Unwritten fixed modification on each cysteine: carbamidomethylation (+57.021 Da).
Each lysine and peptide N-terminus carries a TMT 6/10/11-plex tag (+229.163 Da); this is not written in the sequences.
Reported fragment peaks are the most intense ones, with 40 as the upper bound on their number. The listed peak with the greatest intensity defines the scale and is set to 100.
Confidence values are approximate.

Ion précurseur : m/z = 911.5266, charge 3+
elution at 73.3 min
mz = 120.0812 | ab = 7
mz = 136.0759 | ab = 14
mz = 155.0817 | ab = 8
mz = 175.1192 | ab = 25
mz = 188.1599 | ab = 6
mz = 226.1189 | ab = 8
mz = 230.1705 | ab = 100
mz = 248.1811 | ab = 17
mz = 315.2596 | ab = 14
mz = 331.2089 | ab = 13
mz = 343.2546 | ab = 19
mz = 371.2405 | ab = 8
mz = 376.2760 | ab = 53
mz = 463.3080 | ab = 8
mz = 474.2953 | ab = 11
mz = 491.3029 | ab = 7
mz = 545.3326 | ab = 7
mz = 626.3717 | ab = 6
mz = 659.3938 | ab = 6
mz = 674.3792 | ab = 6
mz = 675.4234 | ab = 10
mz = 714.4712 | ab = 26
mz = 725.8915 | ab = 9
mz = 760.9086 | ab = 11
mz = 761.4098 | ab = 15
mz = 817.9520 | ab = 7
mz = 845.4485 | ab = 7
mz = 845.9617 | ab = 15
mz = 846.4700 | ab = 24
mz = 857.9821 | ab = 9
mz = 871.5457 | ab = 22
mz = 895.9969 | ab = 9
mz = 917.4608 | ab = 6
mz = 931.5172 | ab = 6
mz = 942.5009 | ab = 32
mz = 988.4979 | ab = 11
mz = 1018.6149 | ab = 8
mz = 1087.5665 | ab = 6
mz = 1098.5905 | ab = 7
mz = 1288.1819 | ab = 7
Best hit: IMAEGDAAVAAQKFPVALDK 99%
Mass error: +1.0 ppm | Bond coverage: 12 of 19 | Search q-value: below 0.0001 | Observed mass: 2731.558 Da | Stretches of unproven order: G5-A7, A10-K13, P15-V16, A17-L18
Explained peaks:
mz = 120.0812 | ab = 7 | ion = F immonium
mz = 136.0759 | ab = 14 | ion = ?
mz = 155.0817 | ab = 8 | ion = ?
mz = 175.1192 | ab = 25 | ion = ?
mz = 188.1599 | ab = 6 | ion = ?
mz = 226.1189 | ab = 8 | ion = ?
mz = 230.1705 | ab = 100 | ion = whole tag
mz = 248.1811 | ab = 17 | ion = ?
mz = 315.2596 | ab = 14 | ion = a1
mz = 331.2089 | ab = 13 | ion = ?
mz = 343.2546 | ab = 19 | ion = b1
mz = 371.2405 | ab = 8 | ion = ?
mz = 376.2760 | ab = 53 | ion = y1
mz = 463.3080 | ab = 8 | ion = ?
mz = 474.2953 | ab = 11 | ion = b2
mz = 491.3029 | ab = 7 | ion = y2
mz = 545.3326 | ab = 7 | ion = b3
mz = 626.3717 | ab = 6 | ion = ?
mz = 659.3938 | ab = 6 | ion = ?
mz = 674.3792 | ab = 6 | ion = b4
mz = 675.4234 | ab = 10 | ion = y4
mz = 714.4712 | ab = 26 | ion = ?
mz = 725.8915 | ab = 9 | ion = ?
mz = 760.9086 | ab = 11 | ion = ?
mz = 761.4098 | ab = 15 | ion = ?
mz = 817.9520 | ab = 7 | ion = ?
mz = 845.4485 | ab = 7 | ion = ?
mz = 845.9617 | ab = 15 | ion = ?
mz = 846.4700 | ab = 24 | ion = ?
mz = 857.9821 | ab = 9 | ion = b13 2+
mz = 871.5457 | ab = 22 | ion = y6
mz = 895.9969 | ab = 9 | ion = ?
mz = 917.4608 | ab = 6 | ion = b7
mz = 931.5172 | ab = 6 | ion = b14 2+
mz = 942.5009 | ab = 32 | ion = ?
mz = 988.4979 | ab = 11 | ion = b8
mz = 1018.6149 | ab = 8 | ion = y7
mz = 1087.5665 | ab = 6 | ion = b9
mz = 1098.5905 | ab = 7 | ion = ?
mz = 1288.1819 | ab = 7 | ion = ?
Further peaks fit a co-eluting peptide: CLNGLRETYLALGVPGASVAEGVR, charge 3, m/z 911.16; its peaks: y1 175.1192, y3 331.2089, y9 845.4485, y10 942.5009, y12 1098.5905

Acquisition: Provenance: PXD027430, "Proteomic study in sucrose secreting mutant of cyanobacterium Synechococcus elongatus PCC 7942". Origin (species): Synechococcus elongatus PCC 7942 = FACHB-805. Conditions of this sample: strain: PCC 7942. Enzyme: trypsin. Analysis was carried out on Q Exactive HF.